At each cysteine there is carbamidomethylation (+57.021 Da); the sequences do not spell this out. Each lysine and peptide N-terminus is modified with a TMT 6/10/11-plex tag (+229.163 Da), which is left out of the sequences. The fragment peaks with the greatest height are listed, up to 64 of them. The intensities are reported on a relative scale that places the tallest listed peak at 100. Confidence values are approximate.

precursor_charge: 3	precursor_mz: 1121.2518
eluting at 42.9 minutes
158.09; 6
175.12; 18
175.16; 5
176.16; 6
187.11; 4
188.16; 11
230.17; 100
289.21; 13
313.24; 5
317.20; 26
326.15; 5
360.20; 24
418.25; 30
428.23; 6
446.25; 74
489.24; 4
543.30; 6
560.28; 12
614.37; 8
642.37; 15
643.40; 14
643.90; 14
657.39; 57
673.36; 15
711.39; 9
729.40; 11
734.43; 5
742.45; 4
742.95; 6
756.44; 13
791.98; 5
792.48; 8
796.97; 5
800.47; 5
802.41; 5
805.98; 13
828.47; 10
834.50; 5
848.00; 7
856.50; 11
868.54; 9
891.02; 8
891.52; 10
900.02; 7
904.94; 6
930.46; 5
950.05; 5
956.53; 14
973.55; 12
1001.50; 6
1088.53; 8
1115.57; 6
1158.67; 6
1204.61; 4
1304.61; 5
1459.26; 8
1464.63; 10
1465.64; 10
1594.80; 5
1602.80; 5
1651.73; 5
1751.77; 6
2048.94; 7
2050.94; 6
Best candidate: SEPVSVQKPTVTSVCSESAQELAEGQR (99%)
Theoretical neutral mass: 3360.7237 Da; Residues the ladder does not order: P9-T10, S16-E17, G25-Q26
Fragment assignments: y1 175.12, y3 360.20, y4 489.24, y5 560.28, y6 673.36, y7 802.41, y8 930.46, y9 1001.50, y10 1088.53, y12 1304.61, y13 1464.63, y16 1751.77, y19 2048.94, b1 317.20, b2 446.25, b3 543.30, b4 642.37, b5 729.40, b6 828.47, b7 956.53, b8 2+ 657.39, b10 2+ 756.44, b11 2+ 805.98, b12 2+ 856.50, b13 2+ 900.02, y1-NH3 158.09, b2-H2O 428.23, b5-H2O 711.39, b11-H2O 2+ 796.97, b13-H2O 2+ 891.02, a1 289.21, a2 418.25, a4 614.37, a6 800.47, precursor-NH3 3+ 1115.57, internal-VS 187.11, internal-PVSVQK 868.54, intact tag 230.17, b13-H2O 2+ isotope 891.52, y13 isotope 1465.64

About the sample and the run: The sample is from Mus musculus. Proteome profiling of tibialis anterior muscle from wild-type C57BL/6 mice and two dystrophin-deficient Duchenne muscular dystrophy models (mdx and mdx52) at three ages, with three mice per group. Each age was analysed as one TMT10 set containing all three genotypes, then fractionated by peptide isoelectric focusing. Experimental condition: strain: C57BL/6 background; material: tibialis anterior muscle; health: mixed: healthy and Duchenne muscular dystrophy models; time: 16 weeks of age; multiplexed genotypes: wild type, mdx, mdx52 (3 mice each); fraction: IEF fraction 51. Digestion of the proteins employed trypsin. Data were collected with HCD fragmentation on Q Exactive.